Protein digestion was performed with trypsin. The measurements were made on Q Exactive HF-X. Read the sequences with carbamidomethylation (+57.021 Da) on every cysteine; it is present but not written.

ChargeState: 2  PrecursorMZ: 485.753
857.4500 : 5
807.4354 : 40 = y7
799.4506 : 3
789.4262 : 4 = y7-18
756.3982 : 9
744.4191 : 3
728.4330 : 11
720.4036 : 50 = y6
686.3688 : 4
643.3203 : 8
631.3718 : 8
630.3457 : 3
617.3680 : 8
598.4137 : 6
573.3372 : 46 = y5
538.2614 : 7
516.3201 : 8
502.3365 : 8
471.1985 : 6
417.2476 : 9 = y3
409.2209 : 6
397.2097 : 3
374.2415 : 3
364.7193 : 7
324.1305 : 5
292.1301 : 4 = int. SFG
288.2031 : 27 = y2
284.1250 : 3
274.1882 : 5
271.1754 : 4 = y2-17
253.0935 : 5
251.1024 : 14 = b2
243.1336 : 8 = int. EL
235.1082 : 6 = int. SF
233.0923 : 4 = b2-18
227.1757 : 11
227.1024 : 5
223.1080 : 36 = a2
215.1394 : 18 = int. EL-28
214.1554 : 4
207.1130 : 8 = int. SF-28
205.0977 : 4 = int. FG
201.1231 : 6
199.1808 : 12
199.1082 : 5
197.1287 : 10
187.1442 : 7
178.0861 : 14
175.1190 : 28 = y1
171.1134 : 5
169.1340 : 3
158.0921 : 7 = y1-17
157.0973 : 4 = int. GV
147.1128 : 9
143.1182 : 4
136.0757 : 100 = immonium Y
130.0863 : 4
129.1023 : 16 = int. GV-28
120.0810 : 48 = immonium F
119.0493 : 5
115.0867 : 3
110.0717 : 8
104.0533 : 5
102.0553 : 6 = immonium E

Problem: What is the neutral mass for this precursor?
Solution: Evaluating 2 × (m/z − 1.00728) gives 969.491 Da.

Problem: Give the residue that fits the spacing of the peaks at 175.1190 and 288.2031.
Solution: Between the peaks lies a gap of 113.0841, matching leucine or isoleucine (L/I), for which the residue mass is 113.0841.

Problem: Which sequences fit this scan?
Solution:
#1 YSFGVELR (0.99)

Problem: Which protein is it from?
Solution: Peptidase M14 domain-containing protein (DPMN_065294, A0A9D4CDT0, Dreissena polymorpha), residues 375 to 382.

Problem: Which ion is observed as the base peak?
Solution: At m/z 136.0757: immonium Y, corresponding to the immonium ion of tyrosine.